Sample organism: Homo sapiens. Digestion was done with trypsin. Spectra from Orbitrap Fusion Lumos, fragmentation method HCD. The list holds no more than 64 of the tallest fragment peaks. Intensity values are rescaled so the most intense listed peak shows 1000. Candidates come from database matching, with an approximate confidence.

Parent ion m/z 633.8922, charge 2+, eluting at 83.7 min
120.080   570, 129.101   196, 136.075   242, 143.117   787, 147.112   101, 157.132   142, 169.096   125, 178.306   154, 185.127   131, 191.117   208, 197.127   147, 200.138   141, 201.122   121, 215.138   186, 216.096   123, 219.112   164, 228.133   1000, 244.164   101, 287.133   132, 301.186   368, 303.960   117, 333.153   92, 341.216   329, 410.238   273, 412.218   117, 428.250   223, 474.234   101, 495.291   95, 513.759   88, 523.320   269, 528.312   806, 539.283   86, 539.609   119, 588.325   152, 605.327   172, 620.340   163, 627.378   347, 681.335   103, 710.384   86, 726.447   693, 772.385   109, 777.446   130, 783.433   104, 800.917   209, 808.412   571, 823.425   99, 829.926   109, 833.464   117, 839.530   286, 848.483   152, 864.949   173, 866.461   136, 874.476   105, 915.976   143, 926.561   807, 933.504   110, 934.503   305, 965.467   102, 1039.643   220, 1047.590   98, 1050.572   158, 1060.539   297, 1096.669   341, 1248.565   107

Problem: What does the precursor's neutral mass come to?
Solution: M = (m/z − 1.00728) × 2 = 1265.770 Da.

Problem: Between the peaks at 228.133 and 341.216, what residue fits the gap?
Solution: Gap of 113.083 observed, consistent with residue mass 113.084 for leucine or isoleucine (L/I).

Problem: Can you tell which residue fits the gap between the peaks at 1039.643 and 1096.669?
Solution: Gap of 57.026 observed, consistent with residue mass 57.021 for glycine (G).

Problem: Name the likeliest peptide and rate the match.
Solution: [Carbamidomethyl]-LGLSLVVPGGGIK [good]

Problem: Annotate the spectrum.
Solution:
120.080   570 ?, 129.101   196 y1-H2O, 136.075   242 ?, 143.117   787 a1, 147.112   101 y1, 157.132   142 ?, 169.096   125 ?, 178.306   154 ?, 185.127   131 ?, 191.117   208 ?, 197.127   147 internal-VP, 200.138   141 a2, 201.122   121 internal-LS, 215.138   186 ?, 216.096   123 ?, 219.112   164 ?, 228.133   1000 b2, 244.164   101 ?, 287.133   132 ?, 301.186   368 ?, 303.960   117 ?, 333.153   92 ?, 341.216   329 b3, 410.238   273 b4-H2O, 412.218   117 ?, 428.250   223 b4, 474.234   101 ?, 495.291   95 ?, 513.759   88 ?, 523.320   269 b5-H2O, 528.312   806 y6, 539.283   86 ?, 539.609   119 ?, 588.325   152 ?, 605.327   172 ?, 620.340   163 ?, 627.378   347 y7, 681.335   103 ?, 710.384   86 ?, 726.447   693 y8, 772.385   109 ?, 777.446   130 ?, 783.433   104 ?, 800.917   209 ?, 808.412   571 ?, 823.425   99 ?, 829.926   109 ?, 833.464   117 ?, 839.530   286 y9, 848.483   152 ?, 864.949   173 ?, 866.461   136 ?, 874.476   105 ?, 915.976   143 ?, 926.561   807 y10, 933.504   110 ?, 934.503   305 ?, 965.467   102 ?, 1039.643   220 y11, 1047.590   98 ?, 1050.572   158 ?, 1060.539   297 ?, 1096.669   341 y12, 1248.565   107 ?